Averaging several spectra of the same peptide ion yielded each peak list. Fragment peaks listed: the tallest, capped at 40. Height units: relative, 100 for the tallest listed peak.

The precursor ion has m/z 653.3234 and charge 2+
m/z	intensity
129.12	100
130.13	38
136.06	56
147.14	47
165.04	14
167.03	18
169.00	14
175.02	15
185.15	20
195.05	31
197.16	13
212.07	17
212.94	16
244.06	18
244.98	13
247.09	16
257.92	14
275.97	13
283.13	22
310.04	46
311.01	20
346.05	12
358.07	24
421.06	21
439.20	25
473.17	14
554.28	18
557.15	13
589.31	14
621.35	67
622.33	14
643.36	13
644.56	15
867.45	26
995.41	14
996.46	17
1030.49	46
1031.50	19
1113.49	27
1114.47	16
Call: KM(ox)YSLIDEYK
How sure: 0.99
Calculated monoisotopic mass: 1304.6322 Da
Share of listed intensity explained: 51%
Bonds covered: 5 of 9
Taxon: Zea mays
Peaks accounted for:
- 147.14: y1
- 310.04: y2
- 554.28: y4
- 1030.49: y8
- 589.31: y9++
- 996.46: b8
- 129.12: y1-H2O
- 621.35: b5-H2O
- 439.20: y3 or b3
- 867.45: y7 or b7
- 644.56: prec-H2O++
- 136.06: Imm-Y
- 1031.50: y8 isotope

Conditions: Sample from Zea mays. Precursors were fragmented using HCD. Fragments were measured at unit resolution, so match them within 0.5 m/z.